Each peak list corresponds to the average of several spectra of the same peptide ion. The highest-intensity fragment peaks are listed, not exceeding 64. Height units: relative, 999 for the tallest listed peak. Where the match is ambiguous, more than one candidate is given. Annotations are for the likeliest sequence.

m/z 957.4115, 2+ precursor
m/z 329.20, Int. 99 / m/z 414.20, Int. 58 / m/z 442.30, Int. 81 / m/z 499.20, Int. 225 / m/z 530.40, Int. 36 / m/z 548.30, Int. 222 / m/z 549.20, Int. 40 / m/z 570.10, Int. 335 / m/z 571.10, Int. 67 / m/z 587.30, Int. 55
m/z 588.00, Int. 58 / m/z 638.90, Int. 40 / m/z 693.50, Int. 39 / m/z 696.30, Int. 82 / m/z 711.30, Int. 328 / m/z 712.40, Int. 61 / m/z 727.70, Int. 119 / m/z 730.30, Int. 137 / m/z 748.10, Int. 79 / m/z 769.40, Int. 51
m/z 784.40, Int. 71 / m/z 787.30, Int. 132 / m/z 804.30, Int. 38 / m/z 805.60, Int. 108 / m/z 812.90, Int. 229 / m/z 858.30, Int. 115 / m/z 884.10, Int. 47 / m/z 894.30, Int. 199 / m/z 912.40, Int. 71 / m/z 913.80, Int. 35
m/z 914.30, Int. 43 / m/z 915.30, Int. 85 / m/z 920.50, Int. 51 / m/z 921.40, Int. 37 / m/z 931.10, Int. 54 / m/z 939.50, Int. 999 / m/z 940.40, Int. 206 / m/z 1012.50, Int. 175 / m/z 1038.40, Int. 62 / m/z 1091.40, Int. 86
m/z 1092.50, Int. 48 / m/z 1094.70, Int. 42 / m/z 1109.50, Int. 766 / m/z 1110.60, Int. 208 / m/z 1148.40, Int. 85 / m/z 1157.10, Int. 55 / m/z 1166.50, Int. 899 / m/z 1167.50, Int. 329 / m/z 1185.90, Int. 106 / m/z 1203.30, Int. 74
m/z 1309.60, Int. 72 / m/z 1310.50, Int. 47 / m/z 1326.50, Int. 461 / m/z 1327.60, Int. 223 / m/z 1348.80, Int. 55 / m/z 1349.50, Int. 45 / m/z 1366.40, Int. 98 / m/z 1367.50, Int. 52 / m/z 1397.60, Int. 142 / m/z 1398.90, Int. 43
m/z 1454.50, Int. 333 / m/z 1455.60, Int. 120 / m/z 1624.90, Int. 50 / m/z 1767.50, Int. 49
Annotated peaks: 548.30 [y5] | 711.30 [y6] | 858.30 [y7] | 915.30 [y8] | 1012.50 [y9] | 1109.50 [y10] | 1166.50 [y11] | 1326.50 [y12] | 1397.60 [y13] | 1454.50 [y14] | 727.70 [y14++] | 784.40 [y15++] | 812.90 [y16++] | 748.10 [b7] | 1203.30 [b12] | 1366.40 [b13] | 530.40 [y5-H2O] | 1091.40 [y10-H2O] | 1148.40 [y11-H2O] | 1309.60 [y12-NH3] | 329.20 [b3-H2O] | 442.30 [b4-H2O] | 499.20 [b5-H2O] | 570.10 [b6-H2O] | 730.30 [b7-H2O] | 787.30 [b8-H2O] | 1038.40 [b11-H2O] | 549.20 [y5 M+1] | 571.10 [b6-H2O M+1] | 712.40 [y6 M+1] | 1110.60 [y10 M+1] | 1167.50 [y11 M+1] | 1310.50 [y12-NH3 M+1] | 1327.60 [y12 M+1] | 1367.50 [b13 M+1] | 1455.60 [y14 M+1]
ID: EC(+57.02)GLGAC(+57.02)GPPGFYGTQDK
P(correct): 0.99
Modified residues: carbamidomethylation on C2 and carbamidomethylation on C7
Elemental formula: C81H120N22O28S2
Explained intensity: 71%
Backbone bonds with an ion: 12 of 17
Species: Schizosaccharomyces pombe
Residues whose order the peaks leave open: E1-C2, G14-K18

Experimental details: Source species: Schizosaccharomyces pombe. The method of fragmentation was CID. The fragment scans are low resolution (about ±0.5 m/z).